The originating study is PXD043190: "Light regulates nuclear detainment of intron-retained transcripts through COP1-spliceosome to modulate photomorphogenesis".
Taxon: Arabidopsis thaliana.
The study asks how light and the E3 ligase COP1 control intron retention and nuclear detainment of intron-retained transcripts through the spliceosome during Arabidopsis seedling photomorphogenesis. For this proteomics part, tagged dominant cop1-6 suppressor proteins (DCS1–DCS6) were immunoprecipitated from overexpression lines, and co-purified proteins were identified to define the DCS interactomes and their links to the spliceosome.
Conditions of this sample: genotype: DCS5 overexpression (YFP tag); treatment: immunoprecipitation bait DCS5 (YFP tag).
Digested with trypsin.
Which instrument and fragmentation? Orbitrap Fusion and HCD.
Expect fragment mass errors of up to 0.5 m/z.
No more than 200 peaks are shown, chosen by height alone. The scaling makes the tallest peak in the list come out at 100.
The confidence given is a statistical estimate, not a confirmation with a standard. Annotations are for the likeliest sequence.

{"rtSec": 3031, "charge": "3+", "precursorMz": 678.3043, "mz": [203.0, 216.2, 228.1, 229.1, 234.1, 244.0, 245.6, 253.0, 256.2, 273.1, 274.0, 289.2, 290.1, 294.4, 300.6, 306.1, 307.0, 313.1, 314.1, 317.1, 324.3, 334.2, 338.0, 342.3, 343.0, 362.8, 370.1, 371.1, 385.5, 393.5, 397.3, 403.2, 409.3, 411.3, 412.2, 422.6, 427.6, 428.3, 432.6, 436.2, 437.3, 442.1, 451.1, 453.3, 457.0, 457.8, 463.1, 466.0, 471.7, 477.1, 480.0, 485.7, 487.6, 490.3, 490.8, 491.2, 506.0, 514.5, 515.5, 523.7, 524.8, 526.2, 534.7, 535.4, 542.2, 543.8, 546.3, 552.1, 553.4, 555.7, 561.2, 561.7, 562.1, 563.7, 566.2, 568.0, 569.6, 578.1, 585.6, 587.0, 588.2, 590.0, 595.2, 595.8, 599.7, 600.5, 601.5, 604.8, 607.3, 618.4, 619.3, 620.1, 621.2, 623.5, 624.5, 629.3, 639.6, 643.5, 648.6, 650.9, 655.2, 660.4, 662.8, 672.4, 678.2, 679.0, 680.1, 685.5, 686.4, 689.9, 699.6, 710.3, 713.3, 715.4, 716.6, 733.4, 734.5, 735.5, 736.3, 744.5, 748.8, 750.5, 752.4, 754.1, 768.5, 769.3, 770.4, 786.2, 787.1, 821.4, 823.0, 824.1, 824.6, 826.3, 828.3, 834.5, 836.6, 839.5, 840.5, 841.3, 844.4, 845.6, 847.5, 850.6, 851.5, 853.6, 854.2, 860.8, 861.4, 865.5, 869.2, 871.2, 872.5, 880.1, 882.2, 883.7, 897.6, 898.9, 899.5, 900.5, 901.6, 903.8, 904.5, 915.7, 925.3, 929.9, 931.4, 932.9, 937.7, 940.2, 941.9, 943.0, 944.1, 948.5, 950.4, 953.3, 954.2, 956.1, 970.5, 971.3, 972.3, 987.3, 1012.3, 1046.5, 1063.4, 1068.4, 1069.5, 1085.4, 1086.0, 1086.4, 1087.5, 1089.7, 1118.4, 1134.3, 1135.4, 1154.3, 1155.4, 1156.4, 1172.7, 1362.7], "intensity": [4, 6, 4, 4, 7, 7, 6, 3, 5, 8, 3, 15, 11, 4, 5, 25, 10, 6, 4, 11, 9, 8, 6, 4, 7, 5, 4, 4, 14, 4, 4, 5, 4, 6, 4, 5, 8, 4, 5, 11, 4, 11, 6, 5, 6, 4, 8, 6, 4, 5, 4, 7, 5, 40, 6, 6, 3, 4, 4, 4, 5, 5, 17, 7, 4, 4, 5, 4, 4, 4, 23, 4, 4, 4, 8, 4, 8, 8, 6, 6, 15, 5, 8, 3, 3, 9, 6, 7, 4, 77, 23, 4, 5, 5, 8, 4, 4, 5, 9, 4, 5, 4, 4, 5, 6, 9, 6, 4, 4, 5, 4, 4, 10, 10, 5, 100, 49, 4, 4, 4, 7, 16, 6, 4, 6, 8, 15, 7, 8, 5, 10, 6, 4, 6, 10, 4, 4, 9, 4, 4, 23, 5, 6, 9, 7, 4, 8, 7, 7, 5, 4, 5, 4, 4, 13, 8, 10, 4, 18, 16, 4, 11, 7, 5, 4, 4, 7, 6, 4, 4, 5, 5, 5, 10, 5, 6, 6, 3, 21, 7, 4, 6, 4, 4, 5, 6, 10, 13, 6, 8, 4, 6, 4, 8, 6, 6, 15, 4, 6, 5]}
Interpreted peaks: 306.1 (a2); 334.2 (b2); 403.2 (y3); 463.1 (b3); 490.3 (y4); 561.2 (y5); 618.4 (y6); 619.3 (y6 iso1); 624.5 (y12 2+); 715.4 (y7-H2O); 733.4 (y7); 734.5 (y7 iso1); 750.5 (y14 2+); 844.4 (y8-NH3); 845.6 (y8-NH3 iso1); 850.6 (y16 2+); 861.4 (y8); 899.5 (b7); 948.5 (y9); 970.5 (b8); 1063.4 (y10); 1085.4 (b9); 1362.7 (y13)
Potential peptides:
1. WFEAHDLADSQDGASIDR | confident, 99%
Mods: none | Chemical formula: C87H125N25O32 | Error: -0.6 ppm | Intensity explained: 33% | Order not fixed by the main ion series: W1-F2, I16-R18